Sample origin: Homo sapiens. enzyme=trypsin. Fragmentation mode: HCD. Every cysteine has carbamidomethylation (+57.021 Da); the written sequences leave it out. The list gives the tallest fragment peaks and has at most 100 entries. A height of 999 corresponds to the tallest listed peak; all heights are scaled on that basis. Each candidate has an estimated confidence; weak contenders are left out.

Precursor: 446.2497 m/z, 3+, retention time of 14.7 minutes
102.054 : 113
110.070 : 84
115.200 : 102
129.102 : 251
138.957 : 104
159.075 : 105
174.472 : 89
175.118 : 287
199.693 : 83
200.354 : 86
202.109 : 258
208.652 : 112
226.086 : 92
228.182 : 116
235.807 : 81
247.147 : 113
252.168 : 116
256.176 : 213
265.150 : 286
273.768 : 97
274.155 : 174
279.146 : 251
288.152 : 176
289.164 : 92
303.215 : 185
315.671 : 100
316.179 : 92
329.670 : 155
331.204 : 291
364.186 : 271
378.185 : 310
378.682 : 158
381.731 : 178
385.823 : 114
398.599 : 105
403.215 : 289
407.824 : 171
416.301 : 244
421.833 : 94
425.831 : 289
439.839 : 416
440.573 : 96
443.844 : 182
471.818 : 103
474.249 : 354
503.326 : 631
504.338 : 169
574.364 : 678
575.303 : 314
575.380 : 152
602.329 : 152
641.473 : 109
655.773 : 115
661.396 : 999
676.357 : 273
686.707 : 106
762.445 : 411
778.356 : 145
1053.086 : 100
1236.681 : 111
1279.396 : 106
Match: RVM(ox)ATTSASLKR
Match confidence: very strong, 99%
PTMs: oxidation on M3; Chemical formula: C54H101N19O18S; Monoisotopic mass: 1335.7293 Da; Mass error: -1.5 ppm; Cleavages seen: 10 of 11; Precursor neutral mass: 1335.727 Da; Residues the ladder does not order: R1-V2
What each peak is: 159.08 = internal SA, 175.12 = y(1), 202.11 = b(3)++, 208.65 = y(3)++, 228.18 = a(2), 252.17 = y(4)++, 256.18 = b(2), 279.15 = b(5)-H2O++, 288.15 = b(5)++, 303.22 = y(2), 329.67 = b(6)-H2O++, 331.20 = y(6)++, 381.73 = y(7)++, 403.22 = b(3), 416.30 = y(3), 440.57 = prec-NH3+++, 474.25 = b(4), 503.33 = y(4), 574.36 = y(5), 575.30 = b(5), 661.40 = y(6), 676.36 = b(6), 762.45 = y(7)